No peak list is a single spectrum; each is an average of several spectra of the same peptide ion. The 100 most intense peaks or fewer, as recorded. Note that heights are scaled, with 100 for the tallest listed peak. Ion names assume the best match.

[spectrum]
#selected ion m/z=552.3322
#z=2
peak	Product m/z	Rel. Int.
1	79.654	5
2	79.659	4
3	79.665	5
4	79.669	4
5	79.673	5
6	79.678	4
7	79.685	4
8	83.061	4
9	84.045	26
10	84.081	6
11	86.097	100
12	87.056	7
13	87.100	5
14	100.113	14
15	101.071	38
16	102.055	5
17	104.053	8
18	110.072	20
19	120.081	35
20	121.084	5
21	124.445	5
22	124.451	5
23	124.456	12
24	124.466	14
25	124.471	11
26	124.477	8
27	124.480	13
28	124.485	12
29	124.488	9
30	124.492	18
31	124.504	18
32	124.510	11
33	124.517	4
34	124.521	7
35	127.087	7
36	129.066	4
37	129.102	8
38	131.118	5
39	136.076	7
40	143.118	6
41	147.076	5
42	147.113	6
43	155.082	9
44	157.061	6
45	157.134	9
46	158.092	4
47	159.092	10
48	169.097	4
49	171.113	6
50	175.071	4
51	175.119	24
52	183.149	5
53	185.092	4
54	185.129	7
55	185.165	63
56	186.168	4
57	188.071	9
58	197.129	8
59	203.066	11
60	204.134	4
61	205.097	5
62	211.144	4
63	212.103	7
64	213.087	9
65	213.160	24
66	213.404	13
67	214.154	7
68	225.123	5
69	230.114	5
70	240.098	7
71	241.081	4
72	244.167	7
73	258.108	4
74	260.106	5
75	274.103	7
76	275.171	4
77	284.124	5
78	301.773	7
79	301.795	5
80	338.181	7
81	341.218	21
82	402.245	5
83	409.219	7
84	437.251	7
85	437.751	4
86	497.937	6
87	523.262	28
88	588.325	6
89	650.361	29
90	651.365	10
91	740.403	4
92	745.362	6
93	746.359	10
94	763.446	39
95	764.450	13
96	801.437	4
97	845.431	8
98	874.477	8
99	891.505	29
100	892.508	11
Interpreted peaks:
84.045 → Q-NH3 immonium
86.097 → L/I immonium
87.056 → N immonium
87.100 → L/I immonium 13C
101.071 → Q immonium
136.076 → Y immonium
158.092 → y1-NH3
175.119 → y1
185.165 → a2
186.168 → a2 13C
213.160 → b2
338.181 → y2
341.218 → b3
409.219 → y3
523.262 → y4
650.361 → y5
651.365 → y5 13C
763.446 → y6
764.450 → y6 13C
874.477 → y7-NH3
891.505 → y7
892.508 → y7 13C
Suggested sequence: VLQLI(+14.02)NAYR
Estimated probability: 99%
Other candidates: none
Backbone bonds with an ion: 7 of 8 | Protein: 2-oxoglutarate dehydrogenase E1 component (sucA, P0AFG3) | Location: 92-100 | Taxon: Escherichia coli | Stretches of unproven order: V1-L2

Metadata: This one is from Escherichia coli. Fragmentation = HCD.